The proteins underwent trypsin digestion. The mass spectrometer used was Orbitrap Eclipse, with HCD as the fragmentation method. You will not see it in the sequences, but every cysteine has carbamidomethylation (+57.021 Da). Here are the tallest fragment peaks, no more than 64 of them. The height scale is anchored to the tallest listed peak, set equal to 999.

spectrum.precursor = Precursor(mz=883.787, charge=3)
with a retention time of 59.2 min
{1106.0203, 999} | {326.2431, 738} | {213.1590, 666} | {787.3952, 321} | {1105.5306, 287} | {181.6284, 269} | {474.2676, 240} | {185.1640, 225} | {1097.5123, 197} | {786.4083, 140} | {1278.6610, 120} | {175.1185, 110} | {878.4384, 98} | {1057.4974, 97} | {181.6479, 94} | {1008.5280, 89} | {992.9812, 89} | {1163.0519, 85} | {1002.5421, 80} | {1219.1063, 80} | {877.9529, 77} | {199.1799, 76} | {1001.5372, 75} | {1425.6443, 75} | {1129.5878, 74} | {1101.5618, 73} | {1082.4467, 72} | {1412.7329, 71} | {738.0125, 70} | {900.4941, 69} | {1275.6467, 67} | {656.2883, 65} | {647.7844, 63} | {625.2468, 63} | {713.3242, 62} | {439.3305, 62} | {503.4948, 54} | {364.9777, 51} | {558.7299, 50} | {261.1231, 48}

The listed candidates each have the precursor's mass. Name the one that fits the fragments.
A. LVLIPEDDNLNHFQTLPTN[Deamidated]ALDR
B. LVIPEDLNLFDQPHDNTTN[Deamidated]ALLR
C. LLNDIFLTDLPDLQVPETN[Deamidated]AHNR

Answer: A

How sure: strong
Ions assigned: y1 at 175.12, a2 at 185.16, b2 at 213.16, b3 at 326.24, b4 at 439.33, y4 at 474.27, y7 at 787.40, y15++ at 877.95, y8 at 900.49, y17++ at 992.98, y9 at 1001.54, y9 M+1 at 1002.54, y18++ at 1057.50, y19-NH3++ at 1097.51, y19++ at 1106.02, y10 at 1129.59, y21++ at 1219.11